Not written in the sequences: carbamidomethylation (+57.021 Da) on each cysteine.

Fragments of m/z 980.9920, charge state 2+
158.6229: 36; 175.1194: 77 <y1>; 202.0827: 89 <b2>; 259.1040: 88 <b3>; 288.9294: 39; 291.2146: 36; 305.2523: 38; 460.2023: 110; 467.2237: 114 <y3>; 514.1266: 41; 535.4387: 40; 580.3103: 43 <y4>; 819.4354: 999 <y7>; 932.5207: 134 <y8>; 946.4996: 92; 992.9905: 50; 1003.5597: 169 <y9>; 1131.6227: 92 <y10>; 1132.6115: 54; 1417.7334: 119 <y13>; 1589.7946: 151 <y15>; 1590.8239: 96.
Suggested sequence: NSGIGDGTQQAIPAALYER - secure
Modifications: none
Molecular formula: C83H133N25O30
Mass error: +2.3 ppm
Share of listed intensity explained: 77%
Bond coverage: 11 of 18
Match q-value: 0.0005
From protein: HDOD domain-containing protein (PA5346, Q9HTL2)
Position in protein: 417-435

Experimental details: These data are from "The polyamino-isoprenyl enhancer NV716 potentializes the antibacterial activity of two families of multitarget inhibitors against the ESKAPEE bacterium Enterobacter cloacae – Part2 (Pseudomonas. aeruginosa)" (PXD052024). Source organism: Pseudomonas aeruginosa BWHPSA046. Sample conditions: strain: PAO1; material: total cell lysate; extract: streptavidin enrichment of desthiobiotin-clicked proteins. Protein cleavage by trypsin. What were the spectra measured on? Q Exactive Plus. Peaks come from MaxQuant's processed lists, in which most multiply charged fragments are given as 1+.